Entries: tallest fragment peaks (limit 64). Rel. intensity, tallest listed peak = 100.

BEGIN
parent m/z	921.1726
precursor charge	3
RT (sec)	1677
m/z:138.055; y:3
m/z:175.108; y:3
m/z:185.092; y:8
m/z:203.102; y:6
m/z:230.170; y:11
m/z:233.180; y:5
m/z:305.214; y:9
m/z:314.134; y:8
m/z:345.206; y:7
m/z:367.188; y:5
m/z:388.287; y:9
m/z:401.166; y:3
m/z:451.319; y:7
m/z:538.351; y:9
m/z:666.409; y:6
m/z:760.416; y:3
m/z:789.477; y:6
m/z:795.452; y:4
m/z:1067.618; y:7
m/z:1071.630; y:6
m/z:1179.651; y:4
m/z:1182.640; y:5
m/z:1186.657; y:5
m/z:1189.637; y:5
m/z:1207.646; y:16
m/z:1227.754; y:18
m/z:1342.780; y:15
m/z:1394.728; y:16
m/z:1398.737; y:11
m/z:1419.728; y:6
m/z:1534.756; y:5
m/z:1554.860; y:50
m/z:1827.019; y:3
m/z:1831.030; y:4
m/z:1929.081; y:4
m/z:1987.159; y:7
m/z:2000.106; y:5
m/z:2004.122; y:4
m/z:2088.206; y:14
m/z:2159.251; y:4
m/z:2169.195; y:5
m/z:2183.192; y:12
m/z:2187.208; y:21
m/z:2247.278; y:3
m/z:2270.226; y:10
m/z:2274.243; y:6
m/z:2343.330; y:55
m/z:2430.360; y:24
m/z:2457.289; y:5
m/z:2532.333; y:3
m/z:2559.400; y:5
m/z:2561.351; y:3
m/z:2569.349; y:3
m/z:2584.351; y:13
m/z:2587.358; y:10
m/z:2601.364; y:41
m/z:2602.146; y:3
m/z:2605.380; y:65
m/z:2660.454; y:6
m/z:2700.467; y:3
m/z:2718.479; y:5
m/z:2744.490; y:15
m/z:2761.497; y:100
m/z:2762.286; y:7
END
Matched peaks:
451.319: y1
538.351: y2
666.409: y3
795.452: y4
1227.754: y5
1342.780: y6
1554.860: y8
1987.159: y9
2088.206: y10
2159.251: y11
2343.330: y13
2430.360: y14
2559.400: y15
2660.454: y16
203.102: b2
1207.646: b9
1419.728: b11
1534.756: b12
185.092: b2-H2O
314.134: b3-H2O
401.166: b4-H2O
1189.637: b9-H2O
175.108: a2
1179.651: a9
2761.497: precursor
760.416: internal-K[TMTpro]PDD
789.477: internal-PSATK[TMTpro]
305.214: whole tag
Rank 1: TTESPSATK[TMTpro]PDDK[TMTpro]EQSK[TMTpro] (confidence 99%)
Formula: C99[13C]21H200N24[15N]6O42
Precursor error: -0.1 ppm
Cleavages seen: 14 of 16
Measured neutral mass: 2760.496 Da
Residues the ladder does not order: P5-S6, P10-D11

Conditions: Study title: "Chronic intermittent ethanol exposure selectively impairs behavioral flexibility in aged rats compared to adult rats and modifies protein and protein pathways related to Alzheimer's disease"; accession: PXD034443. Species of origin: Rattus norvegicus. Conditions of this sample: material: hippocampus; time: aged (70 weeks old at start); tmt mix: ethanol gavage and water gavage rats; fraction: 18. Enzyme used for proteolysis: trypsin. Instrument | Q Exactive HF.